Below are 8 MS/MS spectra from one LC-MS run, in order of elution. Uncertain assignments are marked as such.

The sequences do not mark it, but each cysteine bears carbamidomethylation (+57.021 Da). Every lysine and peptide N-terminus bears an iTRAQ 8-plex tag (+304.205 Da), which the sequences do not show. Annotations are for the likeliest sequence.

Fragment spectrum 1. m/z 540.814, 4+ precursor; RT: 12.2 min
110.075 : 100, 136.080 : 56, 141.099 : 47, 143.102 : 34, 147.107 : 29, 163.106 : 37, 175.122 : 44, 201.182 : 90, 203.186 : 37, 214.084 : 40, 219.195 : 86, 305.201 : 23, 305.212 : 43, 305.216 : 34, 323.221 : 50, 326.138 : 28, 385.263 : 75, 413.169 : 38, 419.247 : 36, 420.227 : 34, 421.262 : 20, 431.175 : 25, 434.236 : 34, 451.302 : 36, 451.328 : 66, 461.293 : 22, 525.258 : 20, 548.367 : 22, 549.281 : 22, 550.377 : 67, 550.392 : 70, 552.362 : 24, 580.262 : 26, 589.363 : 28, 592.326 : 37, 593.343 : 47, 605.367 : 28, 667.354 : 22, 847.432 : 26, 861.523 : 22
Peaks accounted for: no ion series assigned
Match: not identified

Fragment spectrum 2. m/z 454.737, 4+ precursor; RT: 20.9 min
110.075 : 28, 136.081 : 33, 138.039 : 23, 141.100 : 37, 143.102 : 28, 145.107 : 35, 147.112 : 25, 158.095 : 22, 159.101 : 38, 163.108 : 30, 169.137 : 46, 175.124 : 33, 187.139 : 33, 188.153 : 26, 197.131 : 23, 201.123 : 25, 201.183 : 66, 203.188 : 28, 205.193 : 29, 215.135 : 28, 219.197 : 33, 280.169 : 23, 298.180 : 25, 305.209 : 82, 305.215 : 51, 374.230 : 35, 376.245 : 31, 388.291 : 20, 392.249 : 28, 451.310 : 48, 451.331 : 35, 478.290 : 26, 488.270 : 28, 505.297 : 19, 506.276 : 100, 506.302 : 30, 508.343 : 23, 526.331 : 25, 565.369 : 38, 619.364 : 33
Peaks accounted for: no ion series assigned
Match: unknown

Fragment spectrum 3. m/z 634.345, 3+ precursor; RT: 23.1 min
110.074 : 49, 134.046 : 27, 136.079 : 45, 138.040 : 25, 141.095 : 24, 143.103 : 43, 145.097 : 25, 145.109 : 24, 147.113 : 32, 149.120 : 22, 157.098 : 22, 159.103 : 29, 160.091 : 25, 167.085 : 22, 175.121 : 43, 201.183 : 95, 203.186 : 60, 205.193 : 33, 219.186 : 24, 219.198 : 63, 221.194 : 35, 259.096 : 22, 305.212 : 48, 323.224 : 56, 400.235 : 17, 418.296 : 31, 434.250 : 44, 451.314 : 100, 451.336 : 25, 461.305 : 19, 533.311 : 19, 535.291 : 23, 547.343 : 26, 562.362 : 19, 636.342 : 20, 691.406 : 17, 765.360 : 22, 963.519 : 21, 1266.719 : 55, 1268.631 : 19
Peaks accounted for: no ion series assigned
Match: none found

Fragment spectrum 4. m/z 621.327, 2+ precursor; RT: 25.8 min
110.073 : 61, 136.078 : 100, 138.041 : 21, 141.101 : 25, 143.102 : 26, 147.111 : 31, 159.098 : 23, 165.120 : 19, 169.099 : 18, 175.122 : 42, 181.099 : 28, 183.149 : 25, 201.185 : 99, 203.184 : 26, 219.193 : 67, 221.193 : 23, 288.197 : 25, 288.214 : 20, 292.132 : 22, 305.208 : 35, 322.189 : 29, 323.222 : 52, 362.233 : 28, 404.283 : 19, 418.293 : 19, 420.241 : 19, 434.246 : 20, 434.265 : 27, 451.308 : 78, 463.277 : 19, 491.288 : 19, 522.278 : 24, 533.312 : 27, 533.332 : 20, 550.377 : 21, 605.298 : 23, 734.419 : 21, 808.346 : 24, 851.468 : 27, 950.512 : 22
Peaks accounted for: no ion series assigned
Match: no peptide assigned

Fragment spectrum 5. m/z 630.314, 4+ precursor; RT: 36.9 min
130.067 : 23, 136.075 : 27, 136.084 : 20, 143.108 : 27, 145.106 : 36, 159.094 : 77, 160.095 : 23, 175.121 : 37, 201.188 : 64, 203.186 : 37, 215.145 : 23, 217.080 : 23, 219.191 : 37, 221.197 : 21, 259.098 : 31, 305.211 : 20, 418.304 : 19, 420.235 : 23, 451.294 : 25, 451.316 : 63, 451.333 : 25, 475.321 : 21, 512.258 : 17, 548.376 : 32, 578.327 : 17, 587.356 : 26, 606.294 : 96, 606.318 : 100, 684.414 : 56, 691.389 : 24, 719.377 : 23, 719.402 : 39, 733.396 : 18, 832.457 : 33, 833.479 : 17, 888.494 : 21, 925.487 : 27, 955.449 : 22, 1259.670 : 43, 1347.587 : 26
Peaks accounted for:
420.235 → b1+
451.316 → y1+
606.294 → b3+
719.377 → b4+
832.457 → b5+
955.449 → y5+
Match: DADIIWTSEQVDEEMK via the M+1 peak, probability 80%

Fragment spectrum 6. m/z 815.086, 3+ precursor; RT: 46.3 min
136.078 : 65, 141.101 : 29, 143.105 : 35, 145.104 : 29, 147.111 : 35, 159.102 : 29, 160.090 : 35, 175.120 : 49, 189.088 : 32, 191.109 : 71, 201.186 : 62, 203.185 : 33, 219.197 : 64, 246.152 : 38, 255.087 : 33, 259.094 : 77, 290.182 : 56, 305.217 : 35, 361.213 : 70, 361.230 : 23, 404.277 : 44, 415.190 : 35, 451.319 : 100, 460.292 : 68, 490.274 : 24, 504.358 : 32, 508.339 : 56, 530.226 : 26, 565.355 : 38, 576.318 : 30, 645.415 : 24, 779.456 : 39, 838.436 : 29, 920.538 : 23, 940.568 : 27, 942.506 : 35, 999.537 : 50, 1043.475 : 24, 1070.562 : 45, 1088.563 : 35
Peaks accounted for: no ion series assigned
Match: no peptide assigned

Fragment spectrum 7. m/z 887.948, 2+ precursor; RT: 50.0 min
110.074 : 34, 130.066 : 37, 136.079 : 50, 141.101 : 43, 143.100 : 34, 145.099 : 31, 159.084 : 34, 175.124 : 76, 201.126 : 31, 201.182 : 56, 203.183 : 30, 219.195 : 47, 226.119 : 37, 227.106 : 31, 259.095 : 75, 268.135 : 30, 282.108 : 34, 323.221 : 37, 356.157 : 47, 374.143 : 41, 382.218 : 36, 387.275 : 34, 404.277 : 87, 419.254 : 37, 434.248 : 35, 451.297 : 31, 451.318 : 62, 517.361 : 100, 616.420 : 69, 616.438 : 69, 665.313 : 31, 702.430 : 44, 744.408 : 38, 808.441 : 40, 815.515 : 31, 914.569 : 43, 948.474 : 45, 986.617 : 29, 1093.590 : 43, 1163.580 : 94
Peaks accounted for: no ion series assigned
Match: no reliable match

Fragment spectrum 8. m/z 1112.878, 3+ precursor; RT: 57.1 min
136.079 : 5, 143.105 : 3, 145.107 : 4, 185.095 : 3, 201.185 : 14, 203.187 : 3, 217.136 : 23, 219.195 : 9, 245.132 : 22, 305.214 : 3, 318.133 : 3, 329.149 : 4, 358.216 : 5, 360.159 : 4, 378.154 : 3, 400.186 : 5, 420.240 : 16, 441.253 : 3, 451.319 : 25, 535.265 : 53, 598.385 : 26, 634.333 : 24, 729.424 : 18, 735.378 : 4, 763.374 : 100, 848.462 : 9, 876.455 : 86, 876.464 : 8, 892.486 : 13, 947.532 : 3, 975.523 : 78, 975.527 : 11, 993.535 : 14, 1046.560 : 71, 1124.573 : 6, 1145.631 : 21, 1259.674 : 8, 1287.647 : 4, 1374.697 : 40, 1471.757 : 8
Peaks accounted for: no ion series assigned
Match: unassigned
Some peaks fit a peptide that may have been co-isolated: DDVELVAVNDPFITTDYMTYMFK/3 at m/z 1112.54, with y1+ 451.319, b2+ 535.265, y2+ 598.385, b3+ 634.333, y3+ 729.424, b4+ 763.374, b5+ 876.464, y4+ 892.486, b6+ 975.527, y5+ 993.535, b7+ 1046.560, y6+ 1124.573, b8+ 1145.631, b9+ 1259.674, y7+ 1287.647, b10+ 1374.697, b11+ 1471.757

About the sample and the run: The analysed material came from Arachis hypogaea. Recorded for this sample: run type: fraction series; material: shell; extract: high-pH reversed-phase peptide fraction; itraq channels: mixed treatment conditions. The enzyme used for digestion was trypsin. Acquired on TripleTOF 5600.